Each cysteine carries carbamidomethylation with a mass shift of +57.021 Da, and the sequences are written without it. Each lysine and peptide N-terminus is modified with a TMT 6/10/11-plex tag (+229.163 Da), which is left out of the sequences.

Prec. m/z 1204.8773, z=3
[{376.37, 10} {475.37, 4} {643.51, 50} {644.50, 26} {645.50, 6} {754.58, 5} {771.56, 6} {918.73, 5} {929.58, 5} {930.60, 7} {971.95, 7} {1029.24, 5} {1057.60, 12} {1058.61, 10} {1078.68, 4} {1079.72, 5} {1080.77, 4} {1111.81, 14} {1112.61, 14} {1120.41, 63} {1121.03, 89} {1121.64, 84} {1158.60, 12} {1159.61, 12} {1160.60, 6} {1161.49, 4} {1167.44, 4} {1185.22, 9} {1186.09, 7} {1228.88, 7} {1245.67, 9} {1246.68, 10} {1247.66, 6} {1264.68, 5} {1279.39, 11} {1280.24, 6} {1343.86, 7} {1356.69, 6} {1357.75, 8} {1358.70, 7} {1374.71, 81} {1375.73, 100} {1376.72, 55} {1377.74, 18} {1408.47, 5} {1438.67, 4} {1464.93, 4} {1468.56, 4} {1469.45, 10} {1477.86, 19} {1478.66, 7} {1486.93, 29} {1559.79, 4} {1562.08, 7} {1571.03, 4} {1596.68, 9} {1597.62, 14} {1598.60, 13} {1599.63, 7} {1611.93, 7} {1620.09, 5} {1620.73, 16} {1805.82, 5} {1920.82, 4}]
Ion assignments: [(376.37, "y1+"), (475.37, "y2+"), (643.51, "y4+"), (771.56, "y5+"), (918.73, "y6+"), (1078.68, "y7+"), (1264.68, "y9+"), (1120.41, "y19++"), (929.58, "b6+"), (1057.60, "b7+"), (1158.60, "b8+"), (1245.67, "b9+"), (1374.71, "b10+"), (754.58, "y5-NH3+"), (1246.68, "y9-H2O+"), (1620.73, "y13-NH3+"), (1356.69, "b10-H2O+"), (1357.75, "b10-NH3+"), (644.50, "y4+ isotope"), (1058.61, "b7+ isotope"), (1358.70, "b10-NH3+ isotope")]
Sequences that fit:
* QEAQNEQTSEPSNMDGNSGDADCFQPAVK (prob. 90%)
Modifications: only the fixed ones; Formula: C141[13C]8H232N40[15N]2O58S2; Explained intensity: 35%; Bond coverage: 12 of 28; Precursor neutral mass: 3611.610 Da

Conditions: The specimen is from Homo sapiens. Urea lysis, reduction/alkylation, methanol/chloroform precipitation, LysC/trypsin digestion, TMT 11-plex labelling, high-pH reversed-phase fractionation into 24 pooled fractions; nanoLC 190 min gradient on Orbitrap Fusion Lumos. Experimental condition: run type: fraction series; strain: Jurkat; material: cells; health: T-cell acute lymphoblastic leukemia cell line; time: 4 hours; tmt channels: vehicle (DMSO) x3, ALV1 1 µM, ALV2 1 µM; fraction: 23. Proteolysis: trypsin. Instrument: Orbitrap Fusion Lumos; fragmentation: CID. Fragment tolerance: 0.5 m/z.